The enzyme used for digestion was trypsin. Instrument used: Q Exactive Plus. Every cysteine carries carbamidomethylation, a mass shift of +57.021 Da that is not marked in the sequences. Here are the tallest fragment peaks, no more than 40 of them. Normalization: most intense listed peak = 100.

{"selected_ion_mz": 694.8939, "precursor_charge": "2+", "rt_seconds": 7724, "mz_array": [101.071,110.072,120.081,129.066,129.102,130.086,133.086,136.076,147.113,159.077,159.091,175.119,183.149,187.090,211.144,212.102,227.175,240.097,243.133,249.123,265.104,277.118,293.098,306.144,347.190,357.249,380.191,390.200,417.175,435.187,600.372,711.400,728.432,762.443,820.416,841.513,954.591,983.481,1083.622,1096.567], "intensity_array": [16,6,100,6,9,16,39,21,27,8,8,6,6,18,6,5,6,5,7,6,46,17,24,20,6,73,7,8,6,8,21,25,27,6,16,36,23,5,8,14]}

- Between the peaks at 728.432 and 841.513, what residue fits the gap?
  The match is leucine or isoleucine (L/I): gap 113.081, residue mass 113.084.

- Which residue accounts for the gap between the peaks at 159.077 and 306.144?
  The gap equals 147.067 and corresponds to phenylalanine (F), which has a residue mass of 147.068.

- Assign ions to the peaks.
  - immonium F, 120.081
- y3+, 357.249
- y8+, 841.513
- y7+, 728.432
- y1+, 147.113
- y7-NH3+, 711.400
- y9+, 954.591
- y6+, 600.372
- b3+, 306.144
- int FE, 277.118
- immonium Q, 101.071
- y1-NH3+, 130.086
- y1-H2O+, 129.102
- b4+, 435.187
- int FEL, 390.200
- b2+, 159.077
- int EL, 243.133
- int LL, 227.175
- int PL, 211.144
- b4-H2O+, 417.175
- int PL-CO, 183.149
- int FE-CO, 249.123

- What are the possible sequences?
  TGFELLQGSVPLK
Probability correct: 99%
Competing matches: n/a

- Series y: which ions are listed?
  y1, y3, y6, y7, y8 and y9.